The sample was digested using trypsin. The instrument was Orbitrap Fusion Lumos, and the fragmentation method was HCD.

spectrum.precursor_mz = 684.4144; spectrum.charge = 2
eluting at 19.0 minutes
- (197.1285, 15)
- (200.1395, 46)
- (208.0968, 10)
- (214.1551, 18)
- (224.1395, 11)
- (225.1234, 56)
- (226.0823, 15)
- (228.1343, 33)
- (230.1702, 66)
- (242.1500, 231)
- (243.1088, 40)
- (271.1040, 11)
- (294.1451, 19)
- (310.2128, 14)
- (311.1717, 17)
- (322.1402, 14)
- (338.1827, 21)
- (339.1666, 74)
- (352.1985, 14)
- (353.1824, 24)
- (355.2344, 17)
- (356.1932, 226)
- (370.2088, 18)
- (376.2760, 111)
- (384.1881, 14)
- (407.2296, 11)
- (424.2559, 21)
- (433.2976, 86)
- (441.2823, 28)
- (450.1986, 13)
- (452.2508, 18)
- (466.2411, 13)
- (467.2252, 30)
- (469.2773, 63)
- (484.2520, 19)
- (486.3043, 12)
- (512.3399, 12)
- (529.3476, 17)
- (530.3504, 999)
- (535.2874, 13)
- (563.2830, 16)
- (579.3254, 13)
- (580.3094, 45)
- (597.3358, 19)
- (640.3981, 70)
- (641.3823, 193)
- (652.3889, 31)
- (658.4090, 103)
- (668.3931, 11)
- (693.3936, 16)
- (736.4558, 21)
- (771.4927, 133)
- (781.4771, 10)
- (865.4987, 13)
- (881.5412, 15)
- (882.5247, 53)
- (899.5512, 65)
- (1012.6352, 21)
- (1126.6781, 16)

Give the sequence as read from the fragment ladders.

With a charge of 2+, the precursor at m/z 684.4144 amounts to 1366.814 Da as a neutral molecule.

y ions read from the C-terminal end; the starting point is water plus a proton (19.018):
y1 376.2760: +357.2582 = K(+229.16)
y2 433.2976: +57.0216 = G
y3 530.3504: +97.0528 = P
y4 658.4090: +128.0586 = Q
y5 771.4927: +113.0837 = L/I
y6 899.5512: +128.0585 = Q
y7 1012.6352: +113.0840 = L/I
y8 1126.6781: +114.0429 = N
MH+ exceeds the last y ion by 241.14, corresponding to tentatively L/I + Q, order unknown

Reading the b ions from the N-terminus, with a proton (1.007) as the start:
b2 242.1500: +241.1427 = tentatively L/I + Q, order unknown
b3 356.1932: +114.0432 = N
b4 469.2773: +113.0841 = L/I
b5 597.3358: +128.0585 = Q

Combined: {241.1427}NLQLQPGK[+229.1629]. These steps give only the mass of each gap. Leu and Ile weigh the same, so both are written L.

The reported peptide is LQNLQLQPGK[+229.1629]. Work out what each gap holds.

LQ accounts for the 241.1427 gap (calc. 241.143).
Peptide mass: 1366.814 Da (calculated).

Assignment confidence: very high
Peak annotations: y3 530.35; b2 242.15; b3 356.19; y4-NH3 641.38; y5 771.49; y1 376.28; y4 658.41; y2 433.30; b3-NH3 339.17; y4-H2O 640.40; intact tag 230.17; y6 899.55; b4 469.28; b2-NH3 225.12; y6-NH3 882.52; int NL-CO 200.14; b5-NH3 580.31; int QN 243.11; int NL 228.13; a4 441.28; y7 1012.64; b3-H2O 338.18; b5 597.34; int QNLQ 484.25; b4-NH3 452.25; a2 214.16; int QLQ 370.21; int LQL 355.23; y8 1126.68; b6-NH3 693.39; b5-H2O 579.33; y3-H2O 512.34; b2-H2O 224.14